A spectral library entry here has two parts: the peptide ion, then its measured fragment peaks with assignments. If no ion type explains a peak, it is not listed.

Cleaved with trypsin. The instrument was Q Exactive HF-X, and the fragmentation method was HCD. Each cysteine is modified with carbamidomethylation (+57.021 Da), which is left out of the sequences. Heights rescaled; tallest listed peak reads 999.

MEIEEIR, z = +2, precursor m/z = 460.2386
[
102.0568 / 48 immonium E
104.0547 / 405 immonium M
158.0943 / 38 y1-NH3
175.1217 / 266 y1
215.1419 / 77 int. EI-CO
233.0988 / 519 a2
243.1359 / 39 int. EI
261.0941 / 414 b2
288.2071 / 258 y2
399.2437 / 56 y3-H2O
417.2515 / 183 y3
546.2953 / 367 y4
642.3571 / 48 y5-NH3
659.3831 / 999 y5
770.4137 / 83 y6-H2O
788.4258 / 365 y6
]
Estimated probability: 99%

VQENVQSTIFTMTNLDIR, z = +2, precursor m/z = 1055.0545
[
120.0828 / 169 immonium F
175.1217 / 221 y1
211.1109 / 159 b2-NH3
228.1375 / 705 b2
244.0961 / 168 int. EN
258.1117 / 128 int. QE
288.2071 / 856 y2
325.1548 / 135 int. ENV-H2O
343.1654 / 210 int. ENV
357.1817 / 255 b3
372.1563 / 138 int. QEN
403.2356 / 199 y3
453.2148 / 118 b4-H2O
454.2000 / 297 b4-NH3
471.2262 / 522 b4
542.3012 / 196 a5
553.2675 / 161 b5-NH3
570.2965 / 548 b5
630.3666 / 194 y5
681.3317 / 143 b6-NH3
698.3540 / 106 b6
731.4158 / 354 y6
862.4573 / 291 y7
963.5060 / 530 y8
1110.5762 / 999 y9
1223.6627 / 386 y10
1324.7124 / 346 y11
1411.7444 / 572 y12
1522.7799 / 120 y13-NH3
1539.8057 / 556 y13
]
Estimated probability: 99%

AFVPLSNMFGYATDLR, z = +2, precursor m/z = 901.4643
[
120.0826 / 110 immonium F
169.1353 / 15 int. VP-CO
175.1217 / 74 y1
183.1519 / 339 int. PL-CO
191.1206 / 383 a2
197.1309 / 36 int. VP
202.0849 / 18 int. SN
211.1471 / 247 int. PL
219.1160 / 999 b2
280.1700 / 33 int. PLS-H2O
288.2072 / 583 y2
298.1804 / 142 int. PLS
310.2162 / 20 int. VPL
318.1855 / 135 b3
333.1266 / 25 int. SNM
387.2469 / 15 a4
403.2372 / 36 y3
412.2254 / 96 int. PLSN
415.2402 / 36 b4
504.2850 / 60 y4
543.2676 / 116 int. PLSNM
575.3221 / 129 y5
690.3361 / 50 int. PLSNMF
733.8700 / 62 y13-H2O^2
734.3641 / 99 y13-NH3^2
738.3869 / 67 y6
742.8738 / 626 y13^2
783.8948 / 13 y14-NH3^2
792.4074 / 102 y14^2
795.4110 / 349 y7
942.4811 / 373 y8
1073.5234 / 133 y9
1187.5645 / 159 y10
1257.5721 / 21 y11-NH3
1274.6018 / 350 y11
1387.6862 / 81 y12
1467.7196 / 26 y13-NH3
1484.7421 / 513 y13
]
Estimated probability: 99%

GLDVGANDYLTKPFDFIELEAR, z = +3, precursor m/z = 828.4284
[
120.0827 / 93 immonium F
136.0779 / 58 immonium Y
143.1201 / 752 a2
171.1153 / 500 b2
175.1215 / 72 y1
187.1104 / 302 int. DV-CO
215.1062 / 66 int. DV
215.1421 / 49 int. LT
230.1535 / 136 int. TK
246.1597 / 123 y2
272.1280 / 59 int. DVG
286.1439 / 999 b3
343.1654 / 56 int. DVGA
357.2182 / 171 a4
358.1395 / 71 int. GAND
375.2053 / 55 y3
385.2132 / 85 b4
393.1441 / 68 int. NDY
488.2922 / 101 y4
617.3417 / 141 y5
618.8273 / 64 y10^2
682.8749 / 78 y11^2
730.4246 / 65 y6
733.4018 / 65 y12^2
871.4758 / 114 y14^2
877.4927 / 122 y7
928.9865 / 58 y15^2
986.0078 / 114 y16^2
986.5107 / 160 y16^2+i
992.5209 / 82 y8
1021.5317 / 91 y17^2
1050.0411 / 535 y18^2
1099.5831 / 110 y19^2
1100.0796 / 167 y19^2+i
1157.0951 / 155 y20^2
1157.5901 / 256 y20^2+i
1236.6431 / 686 y10
1364.7419 / 91 y11
1465.7761 / 122 y12
]
Estimated probability: 90%